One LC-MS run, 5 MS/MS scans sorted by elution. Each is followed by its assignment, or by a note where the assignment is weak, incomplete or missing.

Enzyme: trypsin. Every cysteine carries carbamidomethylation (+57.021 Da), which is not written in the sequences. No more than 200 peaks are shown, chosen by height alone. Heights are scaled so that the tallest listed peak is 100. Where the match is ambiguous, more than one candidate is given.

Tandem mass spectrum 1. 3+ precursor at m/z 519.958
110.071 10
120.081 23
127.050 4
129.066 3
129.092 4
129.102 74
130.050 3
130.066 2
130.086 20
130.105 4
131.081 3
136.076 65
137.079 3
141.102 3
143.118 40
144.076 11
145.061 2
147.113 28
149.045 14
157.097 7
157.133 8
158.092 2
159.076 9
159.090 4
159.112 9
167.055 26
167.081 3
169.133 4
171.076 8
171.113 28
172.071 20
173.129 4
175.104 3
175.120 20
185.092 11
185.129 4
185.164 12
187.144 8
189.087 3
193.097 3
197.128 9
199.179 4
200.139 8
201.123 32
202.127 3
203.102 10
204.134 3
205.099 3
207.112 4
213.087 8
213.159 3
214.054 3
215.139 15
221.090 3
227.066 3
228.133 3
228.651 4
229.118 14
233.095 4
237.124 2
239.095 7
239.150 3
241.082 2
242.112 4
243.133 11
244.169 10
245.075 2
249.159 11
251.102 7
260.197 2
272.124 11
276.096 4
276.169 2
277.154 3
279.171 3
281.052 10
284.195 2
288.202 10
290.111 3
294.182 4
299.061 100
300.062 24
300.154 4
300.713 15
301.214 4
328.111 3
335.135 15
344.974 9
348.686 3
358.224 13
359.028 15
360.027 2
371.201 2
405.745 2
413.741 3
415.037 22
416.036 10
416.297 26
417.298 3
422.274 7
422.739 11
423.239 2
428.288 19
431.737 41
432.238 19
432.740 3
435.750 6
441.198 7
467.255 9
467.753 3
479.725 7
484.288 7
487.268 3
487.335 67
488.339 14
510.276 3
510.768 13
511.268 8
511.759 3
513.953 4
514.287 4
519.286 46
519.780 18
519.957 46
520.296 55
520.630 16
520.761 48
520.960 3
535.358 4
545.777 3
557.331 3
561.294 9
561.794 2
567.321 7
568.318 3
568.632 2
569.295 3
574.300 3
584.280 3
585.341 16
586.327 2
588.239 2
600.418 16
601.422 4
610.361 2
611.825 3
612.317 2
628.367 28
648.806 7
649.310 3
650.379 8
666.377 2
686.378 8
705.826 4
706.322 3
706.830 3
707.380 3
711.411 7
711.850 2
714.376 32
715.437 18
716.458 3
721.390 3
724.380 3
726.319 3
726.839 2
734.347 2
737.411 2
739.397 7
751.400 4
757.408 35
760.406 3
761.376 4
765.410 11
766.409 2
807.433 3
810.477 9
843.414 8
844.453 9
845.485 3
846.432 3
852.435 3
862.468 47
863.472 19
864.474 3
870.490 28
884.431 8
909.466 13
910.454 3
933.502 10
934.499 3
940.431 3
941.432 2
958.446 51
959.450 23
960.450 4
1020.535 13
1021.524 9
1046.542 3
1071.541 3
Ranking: not identified

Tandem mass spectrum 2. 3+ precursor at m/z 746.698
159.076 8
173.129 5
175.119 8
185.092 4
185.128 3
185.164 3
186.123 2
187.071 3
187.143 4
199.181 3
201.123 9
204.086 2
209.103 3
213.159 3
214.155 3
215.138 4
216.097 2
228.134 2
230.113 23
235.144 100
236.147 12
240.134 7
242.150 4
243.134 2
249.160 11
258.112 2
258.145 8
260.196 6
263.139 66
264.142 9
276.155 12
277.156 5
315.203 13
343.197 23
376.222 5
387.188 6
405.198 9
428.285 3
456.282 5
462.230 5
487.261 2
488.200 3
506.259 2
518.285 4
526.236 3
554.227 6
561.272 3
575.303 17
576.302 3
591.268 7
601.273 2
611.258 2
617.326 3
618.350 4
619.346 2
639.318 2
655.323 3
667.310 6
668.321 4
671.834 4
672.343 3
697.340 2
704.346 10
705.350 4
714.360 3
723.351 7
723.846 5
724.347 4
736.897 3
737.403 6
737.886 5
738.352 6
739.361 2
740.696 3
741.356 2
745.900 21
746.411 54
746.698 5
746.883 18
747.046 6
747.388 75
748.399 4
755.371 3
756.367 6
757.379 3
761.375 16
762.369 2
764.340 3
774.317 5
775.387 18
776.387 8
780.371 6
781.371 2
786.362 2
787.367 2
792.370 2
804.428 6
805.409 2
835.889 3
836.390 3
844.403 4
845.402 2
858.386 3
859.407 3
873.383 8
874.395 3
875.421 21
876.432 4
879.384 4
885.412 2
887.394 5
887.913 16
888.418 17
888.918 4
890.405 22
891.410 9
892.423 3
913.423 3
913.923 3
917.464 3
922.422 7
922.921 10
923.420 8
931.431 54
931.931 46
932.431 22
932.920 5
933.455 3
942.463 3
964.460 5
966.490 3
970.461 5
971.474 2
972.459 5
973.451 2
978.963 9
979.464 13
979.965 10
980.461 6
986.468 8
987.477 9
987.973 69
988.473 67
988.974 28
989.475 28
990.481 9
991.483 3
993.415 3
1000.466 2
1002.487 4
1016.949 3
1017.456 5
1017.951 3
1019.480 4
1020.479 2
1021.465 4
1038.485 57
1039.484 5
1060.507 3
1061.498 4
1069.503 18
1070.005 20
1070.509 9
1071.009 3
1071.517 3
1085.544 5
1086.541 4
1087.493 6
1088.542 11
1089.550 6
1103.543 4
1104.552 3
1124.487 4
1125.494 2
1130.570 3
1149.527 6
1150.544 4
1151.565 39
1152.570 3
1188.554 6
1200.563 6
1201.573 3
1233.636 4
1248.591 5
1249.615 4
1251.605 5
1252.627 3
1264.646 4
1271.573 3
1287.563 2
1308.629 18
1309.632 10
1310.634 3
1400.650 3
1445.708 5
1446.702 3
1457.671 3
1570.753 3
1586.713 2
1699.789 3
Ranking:
1. VYISSQNHGYVVDAEGLEEK via the M+1 peak, probability 99%
Marked peaks: 159.076 -> int(DA-CO) | 173.129 -> int(IS-CO) | 187.071 -> int(DA) | 201.123 -> int(IS) | 215.138 -> int(LE-CO) | 216.097 -> int(SQ) | 235.144 -> a2 | 236.147 -> a2 isotope | 243.134 -> int(LE) | 249.160 -> int(YI-CO) | 258.145 -> y2-H2O | 263.139 -> b2 | 264.142 -> b2 isotope | 276.155 -> y2 | 277.156 -> int(YI) | 376.222 -> b3 | 387.188 -> y3-H2O | 405.198 -> y3 | 518.285 -> y4 | 575.303 -> y5 | 576.302 -> y5 isotope | 704.346 -> y6 | 705.350 -> y6 isotope | 723.351 -> y13^2+ | 723.846 -> y13^2+ isotope | 724.347 -> y13^2+ 2nd isotope | 775.387 -> y7 | 776.387 -> y7 isotope | 780.371 -> y14^2+ | 835.889 -> y15-NH3^2+ | 836.390 -> y15-NH3^2+ isotope | 844.403 -> y15^2+ | 873.383 -> y8-NH3 | 874.395 -> y8-NH3 isotope | 887.913 -> y16^2+ | 888.418 -> y16^2+ isotope | 888.918 -> y16^2+ 2nd isotope | 890.405 -> y8 | 891.410 -> y8 isotope | 922.422 -> y17-H2O^2+ | 922.921 -> y17-NH3^2+ | 923.420 -> y17-NH3^2+ isotope | 931.431 -> y17^2+ | 931.931 -> y17^2+ isotope | 932.431 -> y17^2+ 2nd isotope | 972.459 -> y9-NH3 | 978.963 -> y18-H2O^2+ | 979.464 -> y18-NH3^2+ | 979.965 -> y18-NH3^2+ isotope | 980.461 -> y18-NH3^2+ 2nd isotope | 986.468 -> b9 | 987.477 -> b9 isotope | 987.973 -> y18^2+ | 988.473 -> y18^2+ isotope | 988.974 -> y18^2+ 2nd isotope | 989.475 -> y18^2+ 3rd isotope | 1060.507 -> y19-H2O^2+ | 1069.503 -> y19^2+ | 1070.005 -> y19^2+ isotope | 1070.509 -> y19^2+ 2nd isotope | 1071.009 -> y19^2+ 3rd isotope | 1088.542 -> y10 | 1089.550 -> y10 isotope | 1149.527 -> b10 | 1248.591 -> b11 | 1251.605 -> y11 | 1308.629 -> y12 | 1309.632 -> y12 isotope | 1310.634 -> y12 2nd isotope

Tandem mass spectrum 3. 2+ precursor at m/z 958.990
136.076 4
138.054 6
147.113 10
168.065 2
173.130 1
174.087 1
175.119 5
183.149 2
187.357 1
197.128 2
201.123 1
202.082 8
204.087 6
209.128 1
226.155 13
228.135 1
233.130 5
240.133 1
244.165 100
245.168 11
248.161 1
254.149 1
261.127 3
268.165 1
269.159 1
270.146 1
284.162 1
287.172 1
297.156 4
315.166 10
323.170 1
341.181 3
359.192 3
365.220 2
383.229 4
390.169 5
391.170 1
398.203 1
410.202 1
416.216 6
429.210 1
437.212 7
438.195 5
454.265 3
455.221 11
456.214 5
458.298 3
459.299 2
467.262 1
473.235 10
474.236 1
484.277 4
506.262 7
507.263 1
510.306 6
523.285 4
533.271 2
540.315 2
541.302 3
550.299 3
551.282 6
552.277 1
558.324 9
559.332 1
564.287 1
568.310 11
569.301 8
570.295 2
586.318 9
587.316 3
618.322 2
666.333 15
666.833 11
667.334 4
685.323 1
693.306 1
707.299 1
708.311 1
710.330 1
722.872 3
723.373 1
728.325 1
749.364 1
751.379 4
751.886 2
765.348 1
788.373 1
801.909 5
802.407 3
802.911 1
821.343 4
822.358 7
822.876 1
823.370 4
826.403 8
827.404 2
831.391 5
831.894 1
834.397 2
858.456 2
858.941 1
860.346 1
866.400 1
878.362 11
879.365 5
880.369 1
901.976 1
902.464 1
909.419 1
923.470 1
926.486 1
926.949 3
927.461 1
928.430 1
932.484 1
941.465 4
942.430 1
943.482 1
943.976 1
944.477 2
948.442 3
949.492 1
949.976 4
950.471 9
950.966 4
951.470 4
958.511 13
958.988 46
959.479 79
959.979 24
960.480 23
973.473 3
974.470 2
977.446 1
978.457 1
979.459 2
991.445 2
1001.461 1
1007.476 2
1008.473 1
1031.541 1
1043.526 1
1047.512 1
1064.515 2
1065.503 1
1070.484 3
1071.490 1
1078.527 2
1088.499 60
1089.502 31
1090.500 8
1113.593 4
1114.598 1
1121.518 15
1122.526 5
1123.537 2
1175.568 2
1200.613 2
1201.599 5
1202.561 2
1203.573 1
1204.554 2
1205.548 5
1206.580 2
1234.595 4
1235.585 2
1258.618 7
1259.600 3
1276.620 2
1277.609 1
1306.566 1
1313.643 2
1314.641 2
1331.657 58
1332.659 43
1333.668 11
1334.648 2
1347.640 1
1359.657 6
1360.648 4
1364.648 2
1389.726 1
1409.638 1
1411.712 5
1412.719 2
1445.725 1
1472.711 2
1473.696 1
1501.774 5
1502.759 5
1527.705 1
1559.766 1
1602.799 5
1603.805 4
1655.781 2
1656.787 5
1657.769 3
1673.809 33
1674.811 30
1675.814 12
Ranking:
1. NSLTGLPIGGGKGGSN(+0.98)FDPK, probability 95%
Marked peaks: 147.113 -> y1 | 173.130 -> int(SL-CO) | 174.087 -> a2 | 201.123 -> int(SL) | 202.082 -> b2 | 226.155 -> y2-H2O | 228.135 -> int(IGG) | 244.165 -> y2 | 245.168 -> y2 isotope | 268.165 -> int(GLP) | 287.172 -> a3 | 297.156 -> b3-H2O | 315.166 -> b3 | 341.181 -> y3-H2O | 359.192 -> y3 | 398.203 -> b4-H2O | 416.216 -> b4 | 455.221 -> b5-H2O | 456.214 -> b5-NH3 | 473.235 -> b5 | 474.236 -> b5 isotope | 506.262 -> y4 | 507.263 -> y4 isotope | 510.306 -> int(PIGGGK) | 558.324 -> a6 | 559.332 -> a6 isotope | 568.310 -> b6-H2O | 569.301 -> b6-NH3 | 586.318 -> b6 | 587.316 -> b6 isotope | 666.333 -> y14^2+ | 666.833 -> y14^2+ isotope | 667.334 -> y14^2+ 2nd isotope | 708.311 -> y6 | 722.872 -> y15^2+ | 723.373 -> y15^2+ isotope | 751.379 -> y16^2+ | 751.886 -> y16^2+ isotope | 765.348 -> y7 | 801.909 -> y17^2+ | 802.407 -> y17^2+ isotope | 802.911 -> y17^2+ 2nd isotope | 822.358 -> y8 | 858.456 -> y18^2+ | 901.976 -> y19^2+ | 949.976 -> precursor-H2O^2+ | 950.471 -> y9 | 951.470 -> y9 isotope | 958.988 -> precursor^2+ | 1007.476 -> y10 | 1008.473 -> y10 isotope | 1064.515 -> y11 | 1121.518 -> y12 | 1122.526 -> y12 isotope | 1123.537 -> y12 2nd isotope | 1234.595 -> y13 | 1313.643 -> y14-H2O | 1314.641 -> y14-H2O isotope | 1331.657 -> y14 | 1332.659 -> y14 isotope | 1333.668 -> y14 2nd isotope | 1411.712 -> b16 | 1412.719 -> b16 isotope | 1501.774 -> y16 | 1602.799 -> y17 | 1603.805 -> y17 isotope | 1655.781 -> b18-H2O | 1656.787 -> b18-NH3 | 1673.809 -> b18 | 1674.811 -> b18 isotope | 1675.814 -> b18 2nd isotope

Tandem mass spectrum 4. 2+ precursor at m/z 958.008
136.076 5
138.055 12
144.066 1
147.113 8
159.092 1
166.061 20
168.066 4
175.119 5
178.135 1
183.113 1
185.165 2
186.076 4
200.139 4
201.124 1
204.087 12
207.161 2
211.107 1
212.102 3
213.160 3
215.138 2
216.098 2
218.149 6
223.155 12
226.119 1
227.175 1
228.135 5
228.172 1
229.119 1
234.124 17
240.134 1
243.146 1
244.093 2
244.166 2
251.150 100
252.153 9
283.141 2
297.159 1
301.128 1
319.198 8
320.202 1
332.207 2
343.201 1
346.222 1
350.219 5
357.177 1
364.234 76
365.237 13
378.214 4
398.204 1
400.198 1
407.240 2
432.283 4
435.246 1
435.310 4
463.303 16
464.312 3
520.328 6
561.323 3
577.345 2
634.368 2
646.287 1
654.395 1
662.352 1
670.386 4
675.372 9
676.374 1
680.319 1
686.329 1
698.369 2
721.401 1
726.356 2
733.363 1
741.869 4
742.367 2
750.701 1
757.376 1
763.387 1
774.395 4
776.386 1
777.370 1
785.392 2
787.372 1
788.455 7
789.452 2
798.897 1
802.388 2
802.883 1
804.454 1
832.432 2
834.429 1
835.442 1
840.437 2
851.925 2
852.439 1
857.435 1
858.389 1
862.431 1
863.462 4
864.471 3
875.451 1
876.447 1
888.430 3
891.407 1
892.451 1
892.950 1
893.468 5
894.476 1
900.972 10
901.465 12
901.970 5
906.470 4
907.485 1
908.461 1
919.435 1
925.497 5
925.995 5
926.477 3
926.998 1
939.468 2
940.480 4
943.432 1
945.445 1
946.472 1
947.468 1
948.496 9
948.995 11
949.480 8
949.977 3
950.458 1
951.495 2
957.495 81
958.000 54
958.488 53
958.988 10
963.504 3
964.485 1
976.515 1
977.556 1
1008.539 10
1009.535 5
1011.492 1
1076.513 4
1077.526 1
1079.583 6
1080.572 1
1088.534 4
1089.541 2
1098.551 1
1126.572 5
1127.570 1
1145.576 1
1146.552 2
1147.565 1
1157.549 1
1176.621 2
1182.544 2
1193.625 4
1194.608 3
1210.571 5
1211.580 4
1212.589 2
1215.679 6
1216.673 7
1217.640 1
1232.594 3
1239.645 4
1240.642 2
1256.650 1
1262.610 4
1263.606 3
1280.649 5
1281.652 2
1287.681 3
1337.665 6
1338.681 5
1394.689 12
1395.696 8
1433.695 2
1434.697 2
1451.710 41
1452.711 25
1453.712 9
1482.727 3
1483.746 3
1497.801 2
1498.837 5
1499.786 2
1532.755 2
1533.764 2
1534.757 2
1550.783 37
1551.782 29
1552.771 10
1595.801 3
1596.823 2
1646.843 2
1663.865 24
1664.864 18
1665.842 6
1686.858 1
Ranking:
1. IHIVGGGSNAGYLNELTAK via the M+1 peak, probability 99%
Marked peaks: 136.076 -> Imm-Y | 147.113 -> y1 | 185.165 -> int(IV-CO) | 200.139 -> y2-H2O | 201.124 -> y2-NH3 | 213.160 -> int(IV) | 215.138 -> int(LT) | 216.098 -> int(NE-CO) | 218.149 -> y2 | 223.155 -> a2 | 228.135 -> int(LN) | 244.093 -> int(NE) | 251.150 -> b2 | 252.153 -> b2 isotope | 319.198 -> y3 | 320.202 -> y3 isotope | 346.222 -> b3-H2O | 350.219 -> int(HIV) | 357.177 -> int(LNE) | 364.234 -> b3 | 365.237 -> b3 isotope | 407.240 -> int(HIVG) | 432.283 -> y4 | 435.310 -> a4 | 463.303 -> b4 | 520.328 -> b5 | 561.323 -> y5 | 577.345 -> b6 | 634.368 -> b7 | 675.372 -> y6 | 676.374 -> y6 isotope | 721.401 -> b8 | 726.356 -> y15^2+ | 733.363 -> b15-NH3^2+ | 741.869 -> b15^2+ | 742.367 -> b15^2+ isotope | 788.455 -> y7 | 789.452 -> y7 isotope | 832.432 -> y17^2+ | 835.442 -> b9 | 875.451 -> b18-H2O^2+ | 892.451 -> y18-NH3^2+ | 892.950 -> y18-NH3^2+ isotope | 900.972 -> y18^2+ | 906.470 -> b10 | 946.472 -> b11-NH3 | 947.468 -> b11-NH3 isotope | 948.496 -> precursor-H2O^2+ | 948.995 -> precursor-H2O^2+ isotope | 963.504 -> b11 | 1008.539 -> y9 | 1009.535 -> y9 isotope | 1079.583 -> y10 | 1126.572 -> b12 | 1127.570 -> b12 isotope | 1193.625 -> y11 | 1239.645 -> b13 | 1240.642 -> b13 isotope | 1280.649 -> y12 | 1281.652 -> y12 isotope | 1337.665 -> y13 | 1394.689 -> y14 | 1395.696 -> y14 isotope | 1433.695 -> y15-H2O | 1434.697 -> y15-H2O isotope | 1451.710 -> y15 | 1452.711 -> y15 isotope | 1453.712 -> y15 2nd isotope | 1482.727 -> b15 | 1532.755 -> y16-H2O | 1533.764 -> y16-H2O isotope | 1534.757 -> y16-H2O 2nd isotope | 1550.783 -> y16 | 1551.782 -> y16 isotope | 1595.801 -> b16 | 1646.843 -> y17-NH3 | 1663.865 -> y17 | 1664.864 -> y17 isotope

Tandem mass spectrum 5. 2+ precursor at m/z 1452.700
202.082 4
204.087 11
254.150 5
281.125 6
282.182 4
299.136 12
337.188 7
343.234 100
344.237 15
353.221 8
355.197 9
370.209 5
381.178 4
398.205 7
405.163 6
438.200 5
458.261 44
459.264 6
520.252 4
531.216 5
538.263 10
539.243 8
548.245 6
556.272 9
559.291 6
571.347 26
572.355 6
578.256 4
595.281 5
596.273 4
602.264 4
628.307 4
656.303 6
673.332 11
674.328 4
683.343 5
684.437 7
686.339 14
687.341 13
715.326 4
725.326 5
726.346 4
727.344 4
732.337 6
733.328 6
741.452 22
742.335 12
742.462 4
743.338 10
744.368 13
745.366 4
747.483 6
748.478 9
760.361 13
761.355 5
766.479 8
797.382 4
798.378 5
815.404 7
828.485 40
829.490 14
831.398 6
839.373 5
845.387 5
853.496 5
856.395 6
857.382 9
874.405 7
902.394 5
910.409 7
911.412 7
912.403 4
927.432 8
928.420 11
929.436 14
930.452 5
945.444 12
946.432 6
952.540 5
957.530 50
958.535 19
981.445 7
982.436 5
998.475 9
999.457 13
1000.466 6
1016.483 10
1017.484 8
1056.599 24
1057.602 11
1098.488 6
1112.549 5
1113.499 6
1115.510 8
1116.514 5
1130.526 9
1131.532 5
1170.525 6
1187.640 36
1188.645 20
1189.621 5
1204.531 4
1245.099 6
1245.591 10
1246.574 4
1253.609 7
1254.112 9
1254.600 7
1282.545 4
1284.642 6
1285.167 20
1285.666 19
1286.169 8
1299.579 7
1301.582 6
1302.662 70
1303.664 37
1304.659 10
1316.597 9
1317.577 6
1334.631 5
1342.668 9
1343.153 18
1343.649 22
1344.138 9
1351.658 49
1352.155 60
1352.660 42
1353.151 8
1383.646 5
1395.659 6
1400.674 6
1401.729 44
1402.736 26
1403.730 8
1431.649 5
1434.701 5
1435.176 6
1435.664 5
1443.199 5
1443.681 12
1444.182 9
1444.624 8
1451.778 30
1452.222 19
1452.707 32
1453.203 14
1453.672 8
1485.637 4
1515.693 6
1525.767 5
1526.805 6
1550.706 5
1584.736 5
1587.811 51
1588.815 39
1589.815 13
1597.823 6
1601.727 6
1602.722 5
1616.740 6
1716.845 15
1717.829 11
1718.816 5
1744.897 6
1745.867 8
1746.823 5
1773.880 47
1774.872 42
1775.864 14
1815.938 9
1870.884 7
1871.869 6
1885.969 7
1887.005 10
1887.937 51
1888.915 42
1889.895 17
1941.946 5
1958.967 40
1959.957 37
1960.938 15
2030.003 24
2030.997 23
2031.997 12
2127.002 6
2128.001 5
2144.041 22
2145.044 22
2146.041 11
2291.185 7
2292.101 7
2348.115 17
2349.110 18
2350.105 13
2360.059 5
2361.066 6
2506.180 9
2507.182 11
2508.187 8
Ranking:
1. NSPVGTGFNAANGEWVDMVESGIIDPVK via the M+1 peak, probability 99%
Marked peaks: 202.082 -> b2 | 254.150 -> int(PVG) | 281.125 -> b3-H2O | 299.136 -> b3 | 343.234 -> y3 | 344.237 -> y3 isotope | 355.197 -> int(PVGT) | 370.209 -> a4 | 381.178 -> b4-NH3 | 398.205 -> b4 | 438.200 -> b5-NH3 | 458.261 -> y4 | 459.264 -> y4 isotope | 538.263 -> b6-H2O | 539.243 -> b6-NH3 | 556.272 -> b6 | 559.291 -> int(PVGTGF) | 571.347 -> y5 | 572.355 -> y5 isotope | 595.281 -> b7-H2O | 596.273 -> b7-NH3 | 684.437 -> y6 | 741.452 -> y7 | 742.462 -> y7 isotope | 760.361 -> b8 | 828.485 -> y8 | 829.490 -> y8 isotope | 856.395 -> b9-H2O | 857.382 -> b9-NH3 | 874.405 -> b9 | 927.432 -> b10-H2O | 928.420 -> b10-NH3 | 945.444 -> b10 | 957.530 -> y9 | 958.535 -> y9 isotope | 998.475 -> b11-H2O | 999.457 -> b11-NH3 | 1000.466 -> b11-NH3 isotope | 1016.483 -> b11 | 1017.484 -> b11 isotope | 1056.599 -> y10 | 1057.602 -> y10 isotope | 1113.499 -> b12-NH3 | 1130.526 -> b12 | 1131.532 -> b12 isotope | 1170.525 -> b13-NH3 | 1187.640 -> y11 | 1188.645 -> y11 isotope | 1245.099 -> y24-NH3^2+ | 1245.591 -> y24-NH3^2+ isotope | 1253.609 -> y24^2+ | 1254.112 -> y24^2+ isotope | 1284.642 -> y12-H2O | 1299.579 -> b14-NH3 | 1302.662 -> y12 | 1303.664 -> y12 isotope | 1304.659 -> y12 2nd isotope | 1316.597 -> b14 | 1342.668 -> y26-H2O^2+ | 1343.153 -> y26-NH3^2+ | 1343.649 -> y26-NH3^2+ isotope | 1351.658 -> y26^2+ | 1352.155 -> y26^2+ isotope | 1352.660 -> y26^2+ 2nd isotope | 1353.151 -> y26^2+ 3rd isotope | 1401.729 -> y13 | 1402.736 -> y13 isotope | 1403.730 -> y13 2nd isotope | 1443.199 -> precursor-H2O^2+ | 1443.681 -> precursor-NH3^2+ | 1444.182 -> precursor-NH3^2+ isotope | 1485.637 -> b15-NH3 | 1584.736 -> b16-NH3 | 1587.811 -> y14 | 1588.815 -> y14 isotope | 1589.815 -> y14 2nd isotope | 1601.727 -> b16 | 1602.722 -> b16 isotope | 1716.845 -> y15 | 1773.880 -> y16 | 1774.872 -> y16 isotope | 1775.864 -> y16 2nd isotope | 1870.884 -> y17-NH3 | 1887.937 -> y17 | 1941.946 -> y18-NH3 | 1958.967 -> y18 | 1959.957 -> y18 isotope | 2030.003 -> y19 | 2030.997 -> y19 isotope | 2031.997 -> y19 2nd isotope | 2127.002 -> y20-NH3 | 2128.001 -> y20-NH3 isotope | 2144.041 -> y20 | 2145.044 -> y20 isotope | 2146.041 -> y20 2nd isotope | 2348.115 -> y22 | 2349.110 -> y22 isotope | 2350.105 -> y22 2nd isotope | 2506.180 -> y24 | 2507.182 -> y24 isotope | 2508.187 -> y24 2nd isotope